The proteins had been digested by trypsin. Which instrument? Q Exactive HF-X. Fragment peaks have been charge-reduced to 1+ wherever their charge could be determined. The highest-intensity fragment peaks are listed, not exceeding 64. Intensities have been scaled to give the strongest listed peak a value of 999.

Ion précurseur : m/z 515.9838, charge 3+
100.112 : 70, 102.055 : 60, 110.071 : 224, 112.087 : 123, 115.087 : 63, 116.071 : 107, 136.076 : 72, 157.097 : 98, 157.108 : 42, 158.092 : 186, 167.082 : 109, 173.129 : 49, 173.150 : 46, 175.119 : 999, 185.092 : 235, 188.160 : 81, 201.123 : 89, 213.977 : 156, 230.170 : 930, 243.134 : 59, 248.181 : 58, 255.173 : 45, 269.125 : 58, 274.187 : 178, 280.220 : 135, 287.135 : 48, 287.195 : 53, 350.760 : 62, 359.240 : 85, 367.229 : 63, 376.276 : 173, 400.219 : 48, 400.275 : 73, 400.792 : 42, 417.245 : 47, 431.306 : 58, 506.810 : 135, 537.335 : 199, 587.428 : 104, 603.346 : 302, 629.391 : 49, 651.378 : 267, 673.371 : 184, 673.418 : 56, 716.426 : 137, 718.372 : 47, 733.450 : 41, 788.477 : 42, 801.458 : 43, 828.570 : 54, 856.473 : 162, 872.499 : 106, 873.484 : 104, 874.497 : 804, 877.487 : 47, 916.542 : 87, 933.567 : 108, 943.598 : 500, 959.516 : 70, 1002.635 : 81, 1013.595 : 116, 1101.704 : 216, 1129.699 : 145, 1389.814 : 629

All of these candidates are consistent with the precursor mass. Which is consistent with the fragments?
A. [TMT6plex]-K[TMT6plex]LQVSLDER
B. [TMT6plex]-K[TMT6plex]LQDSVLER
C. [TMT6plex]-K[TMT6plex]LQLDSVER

Option: B; peptide: [TMT6plex]-K[TMT6plex]LQDSVLER. Matched fragment ions of the b and y series: 6 for A, 10 for B and 6 for C.

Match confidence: 0.99
Fragment matches: 102.055 imm E | 112.087 imm R-NH3 | 157.108 y1-H2O+ | 158.092 y1-NH3+ | 175.119 y1+ | 230.170 whole tag | 287.135 y2-NH3+ | 350.760 b2++ | 400.219 y3-NH3+ | 417.245 y3+ | 506.810 b5-H2O++ | 587.428 b1+ | 603.346 y5+ | 718.372 y6+ | 828.570 b3+ | 943.598 b4+ | 959.516 y8+ | 1013.595 b5-NH3+ | 1101.704 a6+ | 1129.699 b6+